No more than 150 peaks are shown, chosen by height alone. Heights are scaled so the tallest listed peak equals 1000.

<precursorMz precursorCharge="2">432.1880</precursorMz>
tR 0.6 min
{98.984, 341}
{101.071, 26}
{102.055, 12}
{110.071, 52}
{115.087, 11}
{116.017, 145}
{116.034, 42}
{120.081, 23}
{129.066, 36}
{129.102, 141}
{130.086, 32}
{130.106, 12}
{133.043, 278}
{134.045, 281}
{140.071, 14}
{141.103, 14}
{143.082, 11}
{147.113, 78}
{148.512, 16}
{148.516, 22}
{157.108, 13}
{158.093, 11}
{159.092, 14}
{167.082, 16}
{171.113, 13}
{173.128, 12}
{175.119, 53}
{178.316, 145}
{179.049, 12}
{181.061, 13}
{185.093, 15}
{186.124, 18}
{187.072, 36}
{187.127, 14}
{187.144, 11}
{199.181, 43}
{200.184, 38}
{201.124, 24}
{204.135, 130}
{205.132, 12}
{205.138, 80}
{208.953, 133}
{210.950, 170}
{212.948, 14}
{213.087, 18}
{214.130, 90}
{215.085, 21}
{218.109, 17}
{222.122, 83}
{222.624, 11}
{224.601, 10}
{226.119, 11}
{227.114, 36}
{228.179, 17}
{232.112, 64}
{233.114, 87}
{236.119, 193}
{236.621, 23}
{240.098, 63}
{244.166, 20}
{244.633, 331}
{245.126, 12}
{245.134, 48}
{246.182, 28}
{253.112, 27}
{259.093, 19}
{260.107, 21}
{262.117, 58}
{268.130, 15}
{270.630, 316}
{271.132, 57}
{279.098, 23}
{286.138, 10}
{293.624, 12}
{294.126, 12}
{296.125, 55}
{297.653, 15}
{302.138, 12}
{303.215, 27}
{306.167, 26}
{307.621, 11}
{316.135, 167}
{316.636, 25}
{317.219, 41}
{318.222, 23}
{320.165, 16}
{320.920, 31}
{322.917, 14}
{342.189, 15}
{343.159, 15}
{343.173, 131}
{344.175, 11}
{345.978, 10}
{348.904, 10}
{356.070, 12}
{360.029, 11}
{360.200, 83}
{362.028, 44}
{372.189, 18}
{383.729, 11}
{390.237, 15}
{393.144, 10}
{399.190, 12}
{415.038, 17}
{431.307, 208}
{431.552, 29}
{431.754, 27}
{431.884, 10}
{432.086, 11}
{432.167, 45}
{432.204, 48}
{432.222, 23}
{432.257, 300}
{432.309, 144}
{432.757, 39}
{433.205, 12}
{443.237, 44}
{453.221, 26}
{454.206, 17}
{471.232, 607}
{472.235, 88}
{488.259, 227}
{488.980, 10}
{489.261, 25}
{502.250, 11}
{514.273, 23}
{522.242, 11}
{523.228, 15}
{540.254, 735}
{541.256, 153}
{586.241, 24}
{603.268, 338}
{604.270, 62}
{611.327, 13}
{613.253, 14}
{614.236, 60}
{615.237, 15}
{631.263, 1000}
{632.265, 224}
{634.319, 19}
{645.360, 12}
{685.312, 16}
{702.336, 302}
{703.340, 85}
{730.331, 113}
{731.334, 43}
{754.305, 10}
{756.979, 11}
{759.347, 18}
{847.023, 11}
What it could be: {"RGEQC[Carbamidomethyl]VD": 0.95}
Modified residues: carbamidomethylation on C5 | Calculated monoisotopic mass: 862.3603 Da | Matched intensity: 42% | Backbone bonds with an ion: 5 of 6 | Source protein: EGF-containing fibulin-like extracellular matrix protein 1 (EFEMP1, Q12805) | Position in protein: 208-214 | Protein's organism: Homo sapiens | Termini: one end was not made by the enzyme
Identified fragments: 101.071 -> immonium Q, 102.055 -> immonium E, 116.034 -> y1-H2O, 133.043 -> immonium C(cam), 134.045 -> y1, 214.130 -> b2, 227.114 -> b4-H2O(2+), 233.114 -> y2, 236.119 -> b4(2+), 236.621 -> b4(2+)+i, 307.621 -> b5-NH3(2+), 316.135 -> b5(2+), 316.636 -> b5(2+)+i, 343.173 -> b3, 344.175 -> b3+i, 393.144 -> y3, 443.237 -> a4, 453.221 -> b4-H2O, 454.206 -> b4-NH3, 471.232 -> b4, 472.235 -> b4+i, 603.268 -> a5, 604.270 -> a5+i, 613.253 -> b5-H2O, 614.236 -> b5-NH3, 615.237 -> b5-NH3+i, 631.263 -> b5, 632.265 -> b5+i, 702.336 -> a6, 703.340 -> a6+i, 730.331 -> b6, 731.334 -> b6+i

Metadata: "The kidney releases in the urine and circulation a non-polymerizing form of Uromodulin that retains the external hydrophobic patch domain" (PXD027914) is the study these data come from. This sample is of Homo sapiens origin. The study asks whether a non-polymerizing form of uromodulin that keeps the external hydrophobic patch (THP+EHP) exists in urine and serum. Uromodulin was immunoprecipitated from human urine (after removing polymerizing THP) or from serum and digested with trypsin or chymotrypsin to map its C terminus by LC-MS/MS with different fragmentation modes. Experimental condition: method: Orbitrap Fusion Lumos, trypsin digest, EThcD. The peptides come from proteins digested with trypsin. Precursor fragmentation: HCD.